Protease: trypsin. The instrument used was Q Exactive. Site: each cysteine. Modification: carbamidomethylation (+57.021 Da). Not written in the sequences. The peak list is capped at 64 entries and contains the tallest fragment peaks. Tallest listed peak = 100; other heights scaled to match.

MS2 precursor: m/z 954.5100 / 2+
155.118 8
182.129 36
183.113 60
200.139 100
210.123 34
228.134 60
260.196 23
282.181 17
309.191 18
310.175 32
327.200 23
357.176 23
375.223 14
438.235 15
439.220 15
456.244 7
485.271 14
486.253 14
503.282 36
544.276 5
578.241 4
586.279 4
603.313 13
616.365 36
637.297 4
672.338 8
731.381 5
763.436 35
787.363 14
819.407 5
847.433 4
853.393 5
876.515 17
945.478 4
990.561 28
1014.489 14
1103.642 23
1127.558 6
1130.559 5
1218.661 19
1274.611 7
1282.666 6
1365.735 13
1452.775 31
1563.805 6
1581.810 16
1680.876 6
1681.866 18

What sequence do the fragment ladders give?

Precursor at m/z 954.5100 and 2+, hence neutral mass 1907.005 Da.

For the y series, read from the C-terminus and start from water plus a proton (19.018):
y2 260.196: +241.178 = a gap (could be K + L/I, in either order)
y3 375.223: +115.027 = D
y4 503.282: +128.059 = Q
y5 616.365: +113.083 = L/I
y6 763.436: +147.071 = F
y7 876.515: +113.079 = L/I
y8 990.561: +114.046 = N
y9 1103.642: +113.081 = L/I
y10 1218.661: +115.019 = D
y11 1365.735: +147.074 = F
y12 1452.775: +87.040 = S
y13 1581.810: +129.035 = E
y14 1680.876: +99.066 = V
Gap between the last y ion and the whole peptide (MH+): 227.14 = a gap (could be A + R, or L/I + N, or Q + V, in either order)

b series, N-terminal end first, starting from the mass of a proton (1.007):
b2 228.134: +227.127 = a gap (could be A + R, or L/I + N, or Q + V, in either order)
b3 327.200: +99.066 = V
b4 456.244: +129.044 = E

That gives (227.127 Da)VESFDLNLFLQD(241.178 Da); these steps do not settle the rest. Each L may be isoleucine.

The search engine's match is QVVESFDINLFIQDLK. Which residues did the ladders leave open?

- QV: calculated 227.127, observed 227.127
- LK: calculated 241.179, observed 241.178
Calculated mass 1907.004 Da; observed 1907.005 Da.

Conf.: 99%
Matched peaks: {"260.196": "y2", "375.223": "y3", "503.282": "y4", "616.365": "y5", "763.436": "y6", "876.515": "y7", "990.561": "y8", "1103.642": "y9", "1218.661": "y10", "1365.735": "y11", "1452.775": "y12", "1581.810": "y13", "1680.876": "y14", "228.134": "b2", "327.200": "b3", "456.244": "b4", "485.271": "y4-H2O", "486.253": "y4-NH3", "1563.805": "y13-H2O", "210.123": "b2-H2O", "309.191": "b3-H2O", "310.175": "b3-NH3", "438.235": "b4-H2O", "439.220": "b4-NH3", "672.338": "b6-H2O", "787.363": "b7-H2O", "1014.489": "b9-H2O", "1127.558": "b10-H2O", "200.139": "a2", "357.176": "internal IQD"}